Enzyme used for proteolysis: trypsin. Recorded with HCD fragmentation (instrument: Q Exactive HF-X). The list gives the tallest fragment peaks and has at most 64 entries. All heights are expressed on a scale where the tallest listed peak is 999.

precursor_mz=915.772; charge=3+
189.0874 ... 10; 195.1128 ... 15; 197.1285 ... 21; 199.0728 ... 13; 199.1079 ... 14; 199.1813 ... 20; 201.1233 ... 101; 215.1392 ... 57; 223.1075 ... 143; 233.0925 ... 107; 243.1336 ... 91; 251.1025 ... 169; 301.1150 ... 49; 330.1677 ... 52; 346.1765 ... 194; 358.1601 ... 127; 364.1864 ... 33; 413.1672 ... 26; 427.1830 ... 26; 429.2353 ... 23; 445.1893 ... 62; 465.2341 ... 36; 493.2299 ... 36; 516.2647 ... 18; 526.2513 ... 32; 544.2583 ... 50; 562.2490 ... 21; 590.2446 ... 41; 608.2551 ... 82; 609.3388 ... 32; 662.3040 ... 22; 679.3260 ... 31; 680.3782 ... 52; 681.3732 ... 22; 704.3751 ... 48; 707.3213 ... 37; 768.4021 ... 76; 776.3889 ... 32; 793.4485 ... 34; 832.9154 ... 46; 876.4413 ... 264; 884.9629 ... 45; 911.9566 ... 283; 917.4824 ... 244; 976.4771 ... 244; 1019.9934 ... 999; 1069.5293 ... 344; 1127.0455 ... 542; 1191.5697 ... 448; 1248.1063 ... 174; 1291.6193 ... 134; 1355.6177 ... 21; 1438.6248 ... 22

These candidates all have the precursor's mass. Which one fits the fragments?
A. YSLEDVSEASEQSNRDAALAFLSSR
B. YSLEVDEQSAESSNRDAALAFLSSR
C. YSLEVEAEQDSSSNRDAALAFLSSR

(A)
The number of matched b and y ions is 20 for A, 13 for B and 11 for C.

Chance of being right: 99%
Labelled peaks:
| m/z | ion |
|---|---|
| 201.1233 | internal SL |
| 215.1392 | internal LE-CO |
| 223.1075 | a2 |
| 233.0925 | b2-H2O |
| 243.1336 | internal LE |
| 251.1025 | b2 |
| 330.1677 | internal SLE |
| 346.1765 | b3-H2O |
| 358.1601 | internal LED |
| 364.1864 | b3 |
| 465.2341 | a4 |
| 493.2299 | b4 |
| 590.2446 | b5-H2O |
| 608.2551 | b5 |
| 609.3388 | y5 |
| 679.3260 | a6 |
| 680.3782 | y6 |
| 704.3751 | y13++ |
| 707.3213 | b6 |
| 768.4021 | y14++ |
| 793.4485 | y7 |
| 832.9154 | y15++ |
| 876.4413 | y16++ |
| 911.9566 | y17++ |
| 976.4771 | y18++ |
| 1019.9934 | y19++ |
| 1069.5293 | y20++ |
| 1127.0455 | y21++ |
| 1191.5697 | y22++ |
| 1248.1063 | y23++ |
| 1291.6193 | y24++ |